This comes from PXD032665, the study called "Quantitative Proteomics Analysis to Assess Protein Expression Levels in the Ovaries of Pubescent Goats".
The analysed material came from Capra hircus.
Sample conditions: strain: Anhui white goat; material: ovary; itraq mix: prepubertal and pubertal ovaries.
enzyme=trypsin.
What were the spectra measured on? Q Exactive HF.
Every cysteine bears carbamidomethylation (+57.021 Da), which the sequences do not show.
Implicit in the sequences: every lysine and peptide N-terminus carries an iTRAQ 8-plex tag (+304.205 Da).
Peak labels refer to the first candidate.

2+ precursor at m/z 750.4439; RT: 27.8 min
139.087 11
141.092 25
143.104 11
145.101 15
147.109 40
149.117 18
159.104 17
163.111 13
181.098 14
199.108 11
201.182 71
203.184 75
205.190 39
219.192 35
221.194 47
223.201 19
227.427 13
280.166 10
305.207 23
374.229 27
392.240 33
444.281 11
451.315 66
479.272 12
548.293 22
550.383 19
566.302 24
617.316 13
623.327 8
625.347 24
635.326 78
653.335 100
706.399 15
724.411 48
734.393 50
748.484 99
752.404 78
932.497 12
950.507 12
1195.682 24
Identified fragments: 181.098 = PT-H2O internal; 199.108 = PT internal; 392.240 = b1; 451.315 = y1; 479.272 = b2; 548.293 = b3-H2O; 550.383 = y2; 566.302 = b3; 635.326 = b4-H2O; 653.335 = b4; 724.411 = a5; 734.393 = b5-H2O; 748.484 = y4; 752.404 = b5; 932.497 = b7-H2O; 950.507 = b7
Best hit: SSSSVPTVK (very strong)
Mass error: -5.6 ppm
Cleavages seen: 7 of 8
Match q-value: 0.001
Measured neutral mass: 1498.873 Da
Order not shown by the fragments: P6-T7